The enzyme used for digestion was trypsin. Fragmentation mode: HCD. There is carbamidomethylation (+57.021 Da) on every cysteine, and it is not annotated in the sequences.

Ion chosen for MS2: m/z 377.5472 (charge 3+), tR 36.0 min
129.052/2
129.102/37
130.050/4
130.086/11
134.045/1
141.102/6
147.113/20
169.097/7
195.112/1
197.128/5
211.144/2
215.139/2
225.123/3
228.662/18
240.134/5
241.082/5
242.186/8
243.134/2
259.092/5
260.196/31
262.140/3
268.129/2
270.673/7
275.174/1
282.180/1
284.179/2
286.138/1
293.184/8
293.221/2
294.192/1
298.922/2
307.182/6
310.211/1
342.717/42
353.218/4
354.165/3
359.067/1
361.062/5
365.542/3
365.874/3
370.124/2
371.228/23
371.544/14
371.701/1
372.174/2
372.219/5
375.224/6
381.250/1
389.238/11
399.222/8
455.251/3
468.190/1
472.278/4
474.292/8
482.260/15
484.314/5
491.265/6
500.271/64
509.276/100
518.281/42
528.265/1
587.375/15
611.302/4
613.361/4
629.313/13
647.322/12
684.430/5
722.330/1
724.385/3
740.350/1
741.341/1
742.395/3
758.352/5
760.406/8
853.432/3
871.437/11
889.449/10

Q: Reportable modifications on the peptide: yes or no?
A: No, there is none to report.

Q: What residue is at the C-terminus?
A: K, lysine.

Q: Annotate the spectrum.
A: 147.113 y1, 260.196 y2, 389.238 y3, 518.281 y4, 647.322 y5, 760.406 y6, 889.449 y7, 509.276 y8^2, 242.186 b2, 371.228 b3, 484.314 b4, 307.182 b5^2, 742.395 b6, 371.701 b6^2, 871.437 b7, 129.102 y1-H2O, 130.086 y1-NH3, 500.271 y4-H2O, 629.313 y5-H2O, 353.218 b3-H2O, 724.385 b6-H2O, 853.432 b7-H2O, 371.544 precursor-H2O^3, 215.139 int EL-CO, 225.123 int EL-H2O, 241.082 int EE-H2O, 243.134 int EL, 259.092 int EE, 354.165 int ELE-H2O, 372.174 int ELE

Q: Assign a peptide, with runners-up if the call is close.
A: IKELEEELK
Estimated probability: 99%

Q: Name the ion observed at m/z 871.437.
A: Ion b7 is the peak at m/z 871.437: the first 7 residues (IKELEEE), charge 1+.

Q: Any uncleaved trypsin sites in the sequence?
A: Yes; the enzyme missed 1, after K2.